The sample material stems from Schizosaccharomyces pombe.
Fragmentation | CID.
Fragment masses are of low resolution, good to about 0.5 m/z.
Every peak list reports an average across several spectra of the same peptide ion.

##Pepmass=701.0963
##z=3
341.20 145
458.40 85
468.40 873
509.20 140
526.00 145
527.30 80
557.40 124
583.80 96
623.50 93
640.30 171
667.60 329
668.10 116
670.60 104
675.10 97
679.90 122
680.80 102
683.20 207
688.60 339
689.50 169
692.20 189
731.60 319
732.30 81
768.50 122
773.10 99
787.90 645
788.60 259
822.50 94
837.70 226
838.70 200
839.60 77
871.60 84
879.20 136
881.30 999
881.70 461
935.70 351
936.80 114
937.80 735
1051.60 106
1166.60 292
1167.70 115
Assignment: NLLSVLKPSVDPPAIVLLGR
ID confidence: 99%
Not ruled out: none
PTMs: none | Elemental formula: C97H169N25O26 | Matched intensity: 70% | Bond coverage: 12 of 19 | Protein match: Mitochondrial import inner membrane translocase subunit tim54 (tim54, O94624) | Residues: 132-151 | Residues the ladder does not order: N1-L2, P8-V10, P12-A14, L18-R20
Matched peaks:
881.30	y17++
468.40	y9++
937.80	y18++
787.90	y15++
935.70	y9 or b18++
667.60	y13++
731.60	y14++
1166.60	b11
837.70	y16++
640.30	b6
341.20	b3
526.00	y10++ or y15+++
879.20	b17++
557.40	y5
768.50	b7
1167.70	b11 isotope
1051.60	b10
670.60	y6
773.10	b15++
583.80	b11++
822.50	b16++
623.50	b12-H2O++ or b6-NH3
458.40	y4
527.30	b5